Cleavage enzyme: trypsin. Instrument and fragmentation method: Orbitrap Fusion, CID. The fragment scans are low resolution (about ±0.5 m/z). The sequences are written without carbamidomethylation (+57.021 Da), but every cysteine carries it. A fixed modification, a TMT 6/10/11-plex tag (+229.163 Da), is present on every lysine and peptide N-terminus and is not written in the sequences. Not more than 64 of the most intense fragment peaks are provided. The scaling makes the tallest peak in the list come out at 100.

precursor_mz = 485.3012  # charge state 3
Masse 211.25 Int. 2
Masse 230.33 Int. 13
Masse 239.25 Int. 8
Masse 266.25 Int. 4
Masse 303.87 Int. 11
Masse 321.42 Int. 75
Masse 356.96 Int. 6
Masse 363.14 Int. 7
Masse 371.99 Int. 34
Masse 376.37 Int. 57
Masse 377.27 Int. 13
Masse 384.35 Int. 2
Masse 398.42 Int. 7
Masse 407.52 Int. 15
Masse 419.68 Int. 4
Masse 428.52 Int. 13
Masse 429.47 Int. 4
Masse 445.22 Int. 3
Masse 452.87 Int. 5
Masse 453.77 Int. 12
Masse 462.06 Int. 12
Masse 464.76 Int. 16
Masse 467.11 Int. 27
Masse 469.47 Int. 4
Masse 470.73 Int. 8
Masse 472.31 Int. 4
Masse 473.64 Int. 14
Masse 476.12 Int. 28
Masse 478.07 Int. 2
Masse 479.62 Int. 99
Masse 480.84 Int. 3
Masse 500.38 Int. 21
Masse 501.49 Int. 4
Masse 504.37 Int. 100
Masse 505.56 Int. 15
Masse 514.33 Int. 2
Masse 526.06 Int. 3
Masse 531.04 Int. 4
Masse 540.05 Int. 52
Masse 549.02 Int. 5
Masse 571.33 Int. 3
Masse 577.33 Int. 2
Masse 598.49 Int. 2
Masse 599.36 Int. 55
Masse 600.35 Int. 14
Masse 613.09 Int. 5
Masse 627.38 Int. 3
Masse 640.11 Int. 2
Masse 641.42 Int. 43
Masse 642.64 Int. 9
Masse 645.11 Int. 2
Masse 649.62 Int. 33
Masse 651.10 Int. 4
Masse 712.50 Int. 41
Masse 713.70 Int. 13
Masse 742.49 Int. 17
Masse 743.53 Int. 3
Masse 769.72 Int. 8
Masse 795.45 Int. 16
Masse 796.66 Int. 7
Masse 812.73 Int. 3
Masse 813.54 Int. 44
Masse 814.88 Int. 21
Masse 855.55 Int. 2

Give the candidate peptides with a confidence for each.
1. AGAAVLTHQK: 99%

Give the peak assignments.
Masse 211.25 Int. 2 none
Masse 230.33 Int. 13 none
Masse 239.25 Int. 8 none
Masse 266.25 Int. 4 none
Masse 303.87 Int. 11 none
Masse 321.42 Int. 75 y_3++
Masse 356.96 Int. 6 b_6++
Masse 363.14 Int. 7 none
Masse 371.99 Int. 34 y_4++
Masse 376.37 Int. 57 y_1
Masse 377.27 Int. 13 y_1 M+1
Masse 384.35 Int. 2 none
Masse 398.42 Int. 7 none
Masse 407.52 Int. 15 b_7++
Masse 419.68 Int. 4 none
Masse 428.52 Int. 13 y_5++
Masse 429.47 Int. 4 none
Masse 445.22 Int. 3 none
Masse 452.87 Int. 5 none
Masse 453.77 Int. 12 none
Masse 462.06 Int. 12 none
Masse 464.76 Int. 16 none
Masse 467.11 Int. 27 none
Masse 469.47 Int. 4 none
Masse 470.73 Int. 8 none
Masse 472.31 Int. 4 none
Masse 473.64 Int. 14 none
Masse 476.12 Int. 28 b_8++
Masse 478.07 Int. 2 y_6++
Masse 479.62 Int. 99 precursor-H2O+++
Masse 480.84 Int. 3 none
Masse 500.38 Int. 21 b_4
Masse 501.49 Int. 4 b_4 M+1
Masse 504.37 Int. 100 y_2
Masse 505.56 Int. 15 y_2 M+1
Masse 514.33 Int. 2 none
Masse 526.06 Int. 3 none
Masse 531.04 Int. 4 none
Masse 540.05 Int. 52 b_9++
Masse 549.02 Int. 5 y_8++
Masse 571.33 Int. 3 none
Masse 577.33 Int. 2 y_9++
Masse 598.49 Int. 2 none
Masse 599.36 Int. 55 b_5
Masse 600.35 Int. 14 b_5 M+1
Masse 613.09 Int. 5 none
Masse 627.38 Int. 3 none
Masse 640.11 Int. 2 none
Masse 641.42 Int. 43 y_3
Masse 642.64 Int. 9 none
Masse 645.11 Int. 2 none
Masse 649.62 Int. 33 none
Masse 651.10 Int. 4 none
Masse 712.50 Int. 41 b_6
Masse 713.70 Int. 13 none
Masse 742.49 Int. 17 y_4
Masse 743.53 Int. 3 y_4 M+1
Masse 769.72 Int. 8 none
Masse 795.45 Int. 16 none
Masse 796.66 Int. 7 none
Masse 812.73 Int. 3 none
Masse 813.54 Int. 44 b_7
Masse 814.88 Int. 21 none
Masse 855.55 Int. 2 y_5

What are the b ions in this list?
b4, b5, b6, b7, b8 and b9.

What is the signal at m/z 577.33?
Peak m/z 577.33 -> y_9++: the last 9 residues (GAAVLTHQK), charge 2+.

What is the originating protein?
Uncharacterized protein (PAPYR_6161, A0ABQ8UHC3), residues 131 to 140.

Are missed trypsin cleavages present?
None were missed.